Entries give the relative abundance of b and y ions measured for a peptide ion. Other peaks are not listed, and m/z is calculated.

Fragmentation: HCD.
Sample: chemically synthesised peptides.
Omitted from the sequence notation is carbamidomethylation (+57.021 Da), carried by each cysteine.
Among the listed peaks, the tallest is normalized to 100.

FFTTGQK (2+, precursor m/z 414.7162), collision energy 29
147.113	7	y1
275.171	5	y2
295.144	12	b2
332.193	23	y3
396.192	1	b3
433.241	24	y4
534.288	100	y5
681.357	42	y6

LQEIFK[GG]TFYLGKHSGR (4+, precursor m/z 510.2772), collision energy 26
175.119	1	y1
228.619	10	y4++
242.150	36	b2
319.172	7	y3
321.178	9	y6++
355.526	1	y9+++
371.193	18	b3
377.720	14	y7++
389.209	3	y10+++
437.245	5	b6++
456.231	15	y4
459.251	47	y8++
469.921	21	y11+++
484.277	16	b4
487.769	4	b7++
518.944	37	y12+++
532.785	55	y9++
556.639	19	y13+++
583.309	100	y10++
599.653	41	y14+++
631.345	14	b5
641.348	13	y6
642.339	20	y15+++
704.378	19	y11++
754.432	4	y7
777.912	24	y12++
834.454	4	y13++
873.483	2	b6
917.495	3	y8

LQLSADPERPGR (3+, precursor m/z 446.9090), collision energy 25
242.150	19	b2
243.151	2	y4++
355.234	2	b3
356.198	36	y6++
413.712	2	y7++
449.230	3	y8++
492.746	27	y9++
549.289	100	y10++
613.318	10	y11++

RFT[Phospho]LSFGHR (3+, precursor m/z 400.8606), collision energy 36
156.593	11	y2++
175.119	57	y1
185.103	7	y3++
258.638	6	y4++
302.154	1	y5++
304.177	99	b2
312.178	15	y2
369.199	100	y3
485.191	1	b3
516.268	49	y4
603.300	33	y5
716.384	2	y6

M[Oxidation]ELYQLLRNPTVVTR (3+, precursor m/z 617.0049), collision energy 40
175.119	40	y1
276.167	8	y2
277.085	34	b2
336.706	3	y6++
375.235	11	y3
390.169	28	b3
471.778	14	y8++
474.303	12	y4
528.320	22	y9++
575.351	10	y5
584.862	34	y10++
648.891	51	y11++
672.404	35	y6
730.423	100	y12++
786.447	23	y7
786.965	56	y13++
851.486	16	y14++

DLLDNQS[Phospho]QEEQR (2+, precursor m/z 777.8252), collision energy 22
175.119	21	y1
229.118	67	b2
303.178	29	y2
342.202	33	b3
432.220	29	y3
457.229	22	b4
549.714	11	y8++
561.263	20	y4
571.272	14	b5
607.228	46	y9++
663.770	100	y10++
689.321	13	y5
699.331	18	b6
720.312	76	y11++
856.320	50	y6
984.378	9	y7
1098.421	40	y8
1123.430	7	b9
1213.448	74	y9

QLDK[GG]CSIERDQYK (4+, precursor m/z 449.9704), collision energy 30
147.113	24	y1
310.176	12	y2
355.185	8	y5++
357.177	3	b3
400.189	2	y9+++
419.706	34	y6++
438.235	5	y3
476.248	40	y7++
519.764	100	y8++
553.262	4	y4
556.939	5	y12+++
599.315	4	b4
599.780	58	y9++
720.849	3	y10++
778.362	4	y11++
838.405	8	y6

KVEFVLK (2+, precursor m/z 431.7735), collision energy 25
147.113	54	y1
228.171	7	b2
260.197	27	y2
357.213	4	b3
359.265	6	y3
504.282	6	b4
506.334	15	y4
603.350	26	b5
635.376	77	y5
716.434	27	b6
734.445	100	y6

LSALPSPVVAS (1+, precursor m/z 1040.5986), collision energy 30
272.160	35	b3
276.155	8	y3
385.245	19	b4
472.277	84	y5
569.329	8	b6
656.361	100	y7
769.445	10	y8

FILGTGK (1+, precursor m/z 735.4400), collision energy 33
147.113	9	y1
204.134	28	y2
261.160	54	b2
305.182	38	y3
362.203	80	y4
374.244	7	b3
431.265	5	b4
475.287	100	y5
532.313	4	b5
588.372	11	y6
589.334	2	b6